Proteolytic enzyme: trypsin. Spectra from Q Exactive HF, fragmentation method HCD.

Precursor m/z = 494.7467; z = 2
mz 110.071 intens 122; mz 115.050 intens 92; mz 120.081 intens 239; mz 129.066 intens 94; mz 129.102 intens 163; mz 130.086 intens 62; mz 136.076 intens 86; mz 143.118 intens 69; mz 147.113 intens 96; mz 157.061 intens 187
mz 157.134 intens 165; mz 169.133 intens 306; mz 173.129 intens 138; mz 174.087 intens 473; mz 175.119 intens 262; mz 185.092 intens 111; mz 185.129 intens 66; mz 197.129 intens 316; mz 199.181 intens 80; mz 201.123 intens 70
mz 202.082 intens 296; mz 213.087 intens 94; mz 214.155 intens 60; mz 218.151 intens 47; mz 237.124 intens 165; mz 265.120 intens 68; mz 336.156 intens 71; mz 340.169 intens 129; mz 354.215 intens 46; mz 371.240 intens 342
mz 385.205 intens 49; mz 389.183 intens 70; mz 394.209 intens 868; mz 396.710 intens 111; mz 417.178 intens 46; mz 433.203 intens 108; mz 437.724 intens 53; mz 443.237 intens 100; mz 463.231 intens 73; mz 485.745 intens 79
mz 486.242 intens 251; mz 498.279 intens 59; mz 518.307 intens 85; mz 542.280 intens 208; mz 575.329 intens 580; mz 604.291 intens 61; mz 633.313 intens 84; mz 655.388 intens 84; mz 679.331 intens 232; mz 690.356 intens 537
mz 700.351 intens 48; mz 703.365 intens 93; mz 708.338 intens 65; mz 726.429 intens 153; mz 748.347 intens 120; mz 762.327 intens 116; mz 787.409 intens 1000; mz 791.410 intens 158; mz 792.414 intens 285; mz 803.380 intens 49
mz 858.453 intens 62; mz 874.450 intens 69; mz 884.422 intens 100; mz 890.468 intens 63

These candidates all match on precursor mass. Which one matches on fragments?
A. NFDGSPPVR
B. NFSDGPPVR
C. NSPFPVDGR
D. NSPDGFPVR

The answer is D.

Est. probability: 0.99
Peak assignments:
y7+	787.409
y7++	394.209
y5+	575.329
y6+	690.356
a2+	174.087
y3+	371.240
internal-PV	197.129
internal-PV-CO	169.133
b2+	202.082
y1+	175.119
imm. F	120.081
internal-SP	185.092
internal-PD	213.087
y4+	518.307
precursor-H2O++	485.745
y8++	437.724
y7-H2O++	385.205
y3-NH3+	354.215
internal-PDGF	417.178